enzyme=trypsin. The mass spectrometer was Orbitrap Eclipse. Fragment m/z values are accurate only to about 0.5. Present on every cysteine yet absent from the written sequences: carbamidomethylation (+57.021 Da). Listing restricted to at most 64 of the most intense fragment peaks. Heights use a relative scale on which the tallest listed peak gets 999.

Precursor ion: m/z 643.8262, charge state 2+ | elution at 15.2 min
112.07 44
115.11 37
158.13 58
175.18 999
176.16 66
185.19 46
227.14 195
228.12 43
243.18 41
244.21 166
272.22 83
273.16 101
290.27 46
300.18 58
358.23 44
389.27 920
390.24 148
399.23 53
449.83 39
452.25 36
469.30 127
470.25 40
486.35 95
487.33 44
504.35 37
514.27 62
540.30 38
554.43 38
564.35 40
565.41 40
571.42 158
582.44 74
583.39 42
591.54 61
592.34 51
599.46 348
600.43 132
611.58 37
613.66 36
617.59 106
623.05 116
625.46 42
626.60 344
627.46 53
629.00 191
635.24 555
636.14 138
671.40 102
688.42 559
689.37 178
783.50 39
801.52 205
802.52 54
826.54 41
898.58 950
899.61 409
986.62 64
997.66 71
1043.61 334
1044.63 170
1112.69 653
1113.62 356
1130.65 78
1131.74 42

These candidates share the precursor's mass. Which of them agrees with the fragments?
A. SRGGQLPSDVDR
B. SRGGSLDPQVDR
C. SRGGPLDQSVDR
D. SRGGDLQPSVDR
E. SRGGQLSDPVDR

Option: A; peptide: SRGGQLPSDVDR. Matched b and y fragment ions: 19 for A, 12 for B, 12 for C, 12 for D and 17 for E.

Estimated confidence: confident
Assignments: 175.18 y1; 290.27 y2; 389.27 y3; 504.35 y4; 688.42 y6; 801.52 y7; 986.62 y9; 1043.61 y10; 244.21 b2; 358.23 b4; 486.35 b5; 599.46 b6; 898.58 b9; 997.66 b10; 1112.69 b11; 158.13 y1-NH3; 272.22 y2-H2O; 671.40 y6-NH3; 227.14 b2-NH3; 469.30 b5-NH3; 582.44 b6-NH3; 571.42 a6; 273.16 a3 or y2-NH3; 635.24 parent-H2O^2; 390.24 y3 iso1; 470.25 b5-NH3 iso1; 689.37 y6 iso1; 802.52 y7 iso1; 899.61 b9 iso1; 1044.63 y10 iso1; 1113.62 b11 iso1